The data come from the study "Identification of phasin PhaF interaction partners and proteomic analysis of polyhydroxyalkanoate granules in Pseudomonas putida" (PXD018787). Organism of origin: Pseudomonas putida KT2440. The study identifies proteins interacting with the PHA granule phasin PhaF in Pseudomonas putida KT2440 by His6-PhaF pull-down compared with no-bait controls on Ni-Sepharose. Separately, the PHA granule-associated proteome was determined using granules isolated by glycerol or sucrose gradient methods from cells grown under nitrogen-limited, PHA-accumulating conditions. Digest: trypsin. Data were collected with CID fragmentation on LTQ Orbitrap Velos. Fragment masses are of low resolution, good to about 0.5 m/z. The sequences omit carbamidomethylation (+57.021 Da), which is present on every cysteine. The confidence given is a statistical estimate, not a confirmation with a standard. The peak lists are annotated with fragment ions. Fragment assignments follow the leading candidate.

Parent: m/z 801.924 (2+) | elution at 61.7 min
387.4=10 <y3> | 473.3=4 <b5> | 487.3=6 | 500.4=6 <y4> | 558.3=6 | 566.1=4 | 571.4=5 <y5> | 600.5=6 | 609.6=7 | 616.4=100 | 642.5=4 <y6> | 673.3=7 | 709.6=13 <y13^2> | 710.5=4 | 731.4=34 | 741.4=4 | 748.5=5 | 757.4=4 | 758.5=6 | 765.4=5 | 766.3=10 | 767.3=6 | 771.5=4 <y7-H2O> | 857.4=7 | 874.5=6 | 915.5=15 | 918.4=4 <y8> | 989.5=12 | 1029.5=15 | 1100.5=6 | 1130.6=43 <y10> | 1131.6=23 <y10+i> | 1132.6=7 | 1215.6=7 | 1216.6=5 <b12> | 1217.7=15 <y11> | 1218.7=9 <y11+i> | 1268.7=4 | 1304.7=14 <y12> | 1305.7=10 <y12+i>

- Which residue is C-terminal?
  Arginine, symbol R.

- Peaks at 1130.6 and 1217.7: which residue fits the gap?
  Difference 87.1, in line with serine (S) (residue mass 87.0).

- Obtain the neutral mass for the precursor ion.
  The value is 1601.833 Da, the product of (m/z − 1.00728) and 2.

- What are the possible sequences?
  - GQLSSPDEFAAIVLR, almost certain

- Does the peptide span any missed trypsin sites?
  There are none.

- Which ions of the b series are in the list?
  b5 and b12.